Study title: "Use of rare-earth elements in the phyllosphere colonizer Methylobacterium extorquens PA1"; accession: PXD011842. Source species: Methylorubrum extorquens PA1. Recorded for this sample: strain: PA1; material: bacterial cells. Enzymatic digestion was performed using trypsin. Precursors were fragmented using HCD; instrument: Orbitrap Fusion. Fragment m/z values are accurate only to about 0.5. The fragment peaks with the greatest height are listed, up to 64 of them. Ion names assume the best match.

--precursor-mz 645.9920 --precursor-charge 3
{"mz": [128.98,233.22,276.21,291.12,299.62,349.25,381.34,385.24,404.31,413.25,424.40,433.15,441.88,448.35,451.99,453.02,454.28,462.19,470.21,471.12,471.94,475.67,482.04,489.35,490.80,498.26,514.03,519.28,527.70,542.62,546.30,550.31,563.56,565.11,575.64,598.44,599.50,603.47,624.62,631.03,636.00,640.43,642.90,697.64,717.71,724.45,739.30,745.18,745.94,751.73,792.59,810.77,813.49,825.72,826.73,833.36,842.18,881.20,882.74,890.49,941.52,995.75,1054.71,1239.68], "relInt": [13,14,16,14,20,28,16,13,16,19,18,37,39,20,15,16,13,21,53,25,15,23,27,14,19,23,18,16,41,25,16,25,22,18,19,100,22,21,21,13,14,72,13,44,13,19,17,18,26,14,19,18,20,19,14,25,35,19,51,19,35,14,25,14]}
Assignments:
- 276.21: y2
- 413.25: y3
- 470.21: y4
- 598.44: y5
- 697.64: y6
- 825.72: y7
- 882.74: y8
- 441.88: y8²⁺
- 995.75: y9
- 498.26: y9²⁺
- 642.90: y12²⁺
- 745.18: y14²⁺
- 813.49: y15²⁺
- 842.18: y16²⁺
- 448.35: b5
- 941.52: b10
- 1054.71: b11
- 527.70: b11²⁺
- 1239.68: b13
- 640.43: parent-H2O³⁺
- 599.50: y5 13C
Best hit: GPVGHGFASMLGQVQGHTR
Conf.: near certain
Lower-ranked matches: none
Error: +0.4 ppm
Matched intensity: 46%
Cleavages seen: 12 of 18
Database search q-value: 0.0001
From protein: Formaldehyde activating enzyme homolog (fae, A0A2N9AUZ8)
Position in protein: 37-55
Species: Methylorubrum extorquens
Observed mass: 1934.954 Da